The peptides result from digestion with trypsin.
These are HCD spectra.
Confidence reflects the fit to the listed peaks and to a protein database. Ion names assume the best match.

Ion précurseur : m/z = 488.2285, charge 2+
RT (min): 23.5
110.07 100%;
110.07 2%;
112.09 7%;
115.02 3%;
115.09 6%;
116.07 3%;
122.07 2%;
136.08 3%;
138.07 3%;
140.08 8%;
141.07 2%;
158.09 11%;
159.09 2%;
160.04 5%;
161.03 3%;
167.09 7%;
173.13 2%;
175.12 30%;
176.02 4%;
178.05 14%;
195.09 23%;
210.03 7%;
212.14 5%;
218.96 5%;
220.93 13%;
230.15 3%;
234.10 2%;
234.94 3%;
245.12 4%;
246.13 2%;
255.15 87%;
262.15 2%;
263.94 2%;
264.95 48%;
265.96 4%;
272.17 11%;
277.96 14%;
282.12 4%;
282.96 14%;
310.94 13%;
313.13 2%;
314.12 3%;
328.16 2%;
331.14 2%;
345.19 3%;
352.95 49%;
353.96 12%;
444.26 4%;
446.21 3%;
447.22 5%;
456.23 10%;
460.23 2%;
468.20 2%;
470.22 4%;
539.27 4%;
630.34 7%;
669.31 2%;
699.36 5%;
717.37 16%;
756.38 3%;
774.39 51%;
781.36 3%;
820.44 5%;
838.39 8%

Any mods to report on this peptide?
The answer is yes: oxidation on M6.

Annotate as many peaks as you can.
ion	m/z
y1	175.12
y2	262.15
y6	781.36
y7	838.39
b2	195.09
b3	282.12
b4	468.20
y1-NH3	158.09
y2-NH3	245.12
y3-CH4SO	345.19
y4-CH4SO	444.26
y5-CH4SO	630.34
y6-CH4SO	717.37
y7-CH4SO	774.39
a2	167.09
precursor-CH4SO++	456.23
internal-GSW-H2O	313.13
internal-GSW	331.14
H immonium	110.07
R-NH3 immonium	112.09
W immonium	159.09

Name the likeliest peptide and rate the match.
HGSWVM[Oxidation]SR
Match confidence: 98%

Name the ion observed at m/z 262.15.
Assignment for m/z 262.15: y2, i.e. the last 2 residues (SR), charge 1+.

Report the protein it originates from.
Dimethylaniline monooxygenase [N-oxide-forming] 2 (Fmo2, Q8K2I3, Mus musculus), residues 216 to 223.

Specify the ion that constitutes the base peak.
m/z 110.07 represents H immonium, namely the immonium ion of histidine.